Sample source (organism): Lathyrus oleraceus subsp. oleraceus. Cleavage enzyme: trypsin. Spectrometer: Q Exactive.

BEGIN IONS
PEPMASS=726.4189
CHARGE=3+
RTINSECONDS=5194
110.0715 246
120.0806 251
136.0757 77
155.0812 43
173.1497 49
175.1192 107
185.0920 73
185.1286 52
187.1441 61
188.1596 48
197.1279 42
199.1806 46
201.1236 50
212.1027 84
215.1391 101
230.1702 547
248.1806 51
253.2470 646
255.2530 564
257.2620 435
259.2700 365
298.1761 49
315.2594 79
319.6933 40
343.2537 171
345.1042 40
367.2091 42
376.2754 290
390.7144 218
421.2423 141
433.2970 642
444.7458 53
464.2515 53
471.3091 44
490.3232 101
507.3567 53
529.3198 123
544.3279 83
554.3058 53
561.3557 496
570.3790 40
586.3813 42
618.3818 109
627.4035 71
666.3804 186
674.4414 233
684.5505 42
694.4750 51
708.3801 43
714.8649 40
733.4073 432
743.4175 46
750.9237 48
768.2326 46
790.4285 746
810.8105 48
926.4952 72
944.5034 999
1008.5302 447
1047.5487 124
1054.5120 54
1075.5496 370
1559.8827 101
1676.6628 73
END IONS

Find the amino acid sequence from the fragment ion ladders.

Charge 3+ and m/z 726.4189 put the neutral mass of the precursor at 2176.235 Da.

We read the y series from the C-terminus, starting from water plus a proton (19.018):
y1 376.2754: +357.2576 = K(+229.16)
y2 433.2970: +57.0216 = G
y3 561.3557: +128.0587 = Q
y4 674.4414: +113.0857 = L/I
From the last y ion to the intact peptide (MH+): 1502.80 = a gap, left open

From a start of one proton (1.007), the b ions read from the N-terminal end:
b1 343.2537: +342.2464 = L/I with the terminal +229.16
b2 490.3232: +147.0695 = F
b3 618.3818: +128.0586 = Q
b4 733.4073: +115.0255 = D
b5 790.4285: +57.0212 = G
b7 944.5034: +154.0749 = a gap that fits G + P (order open)
b8 1075.5496: +131.0462 = M

Given the precursor mass, the b ion at 1075.5496 and the y ion at 674.4414 break bonds that are 428.26 apart: a gap, left open

Together the steps give [TMT6plex]-LFQDG<gap 154.0749>M<gap 428.26>LQGK[TMT6plex], with each open stretch written as its mass. Mass does not tell L from I, so L stands for either.

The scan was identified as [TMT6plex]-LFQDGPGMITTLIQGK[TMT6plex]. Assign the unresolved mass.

PG accounts for the 154.0749 gap (calc. 154.074).
ITTL accounts for the 428.26 gap (calc. 428.263).
The peptide's calculated mass is 2176.233 Da.

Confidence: 99%
Fragment matches: 376.28 -> y1; 433.30 -> y2; 561.36 -> y3; 674.44 -> y4; 343.25 -> b1; 490.32 -> b2; 618.38 -> b3; 733.41 -> b4; 790.43 -> b5; 944.50 -> b7; 1075.55 -> b8; 544.33 -> y3-NH3; 926.50 -> b7-H2O; 315.26 -> a1; 1047.55 -> a8; 155.08 -> int GP; 187.14 -> int IT-CO; 197.13 -> int IT-H2O; 212.10 -> int GPG; 215.14 -> int IT; 120.08 -> imm. F; 230.17 -> intact tag